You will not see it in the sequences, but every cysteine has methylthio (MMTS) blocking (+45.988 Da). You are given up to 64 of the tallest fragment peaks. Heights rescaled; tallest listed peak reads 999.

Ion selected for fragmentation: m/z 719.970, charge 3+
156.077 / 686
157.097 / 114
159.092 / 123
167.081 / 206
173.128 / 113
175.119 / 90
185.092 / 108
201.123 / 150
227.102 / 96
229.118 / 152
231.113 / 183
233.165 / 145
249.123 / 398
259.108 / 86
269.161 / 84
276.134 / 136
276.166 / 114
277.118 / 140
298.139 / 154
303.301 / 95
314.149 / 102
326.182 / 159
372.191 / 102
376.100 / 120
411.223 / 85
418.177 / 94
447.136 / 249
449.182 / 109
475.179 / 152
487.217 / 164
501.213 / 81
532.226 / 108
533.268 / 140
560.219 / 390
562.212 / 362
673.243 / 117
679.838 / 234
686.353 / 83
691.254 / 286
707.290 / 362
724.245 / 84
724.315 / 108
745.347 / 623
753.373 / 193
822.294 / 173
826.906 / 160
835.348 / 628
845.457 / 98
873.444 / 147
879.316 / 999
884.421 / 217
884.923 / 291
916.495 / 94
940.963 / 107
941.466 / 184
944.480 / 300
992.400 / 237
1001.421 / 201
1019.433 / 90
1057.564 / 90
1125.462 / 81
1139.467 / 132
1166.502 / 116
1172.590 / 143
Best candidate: CPEALFQPSFLGMESCGIH, probability 99%
Chemical formula: C93H140N22O27S5 | Calculated mass: 2156.8862 Da | Termini: one end was not made by the enzyme | Order not fixed by the main ion series: C1-E3, P8-S9
Ions assigned:
- 156.077: y1
- 157.097: int. PS-CO
- 167.081: int. PS-H2O
- 185.092: int. PS
- 227.102: int. PE
- 269.161: y2
- 276.134: int. FQ
- 298.139: int. PEA
- 326.182: y3
- 376.100: b3
- 411.223: int. PEAL
- 447.136: b4
- 475.179: y4
- 532.226: a5
- 560.219: b5
- 562.212: y5
- 673.243: y6-H2O
- 686.353: int. PEALFQ
- 691.254: y6
- 707.290: b6
- 822.294: y7
- 835.348: b7
- 879.316: y8
- 992.400: y9
- 1001.421: b9-H2O
- 1019.433: b9
- 1139.467: y10
- 1166.502: b10

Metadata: The sample material stems from Mus musculus. Experimental condition: strain: TSGFP trophoblast stem cell line; material: trophoblast stem cells; genotype: Tbl1x-3xFlag overexpression; treatment: PD0325901; dose: 3 µM; extract: anti-FLAG co-immunoprecipitation of nuclear extract, on-bead digest; method: Q Exactive HF. Proteolysis was carried out with trypsin. Fragmentation | HCD.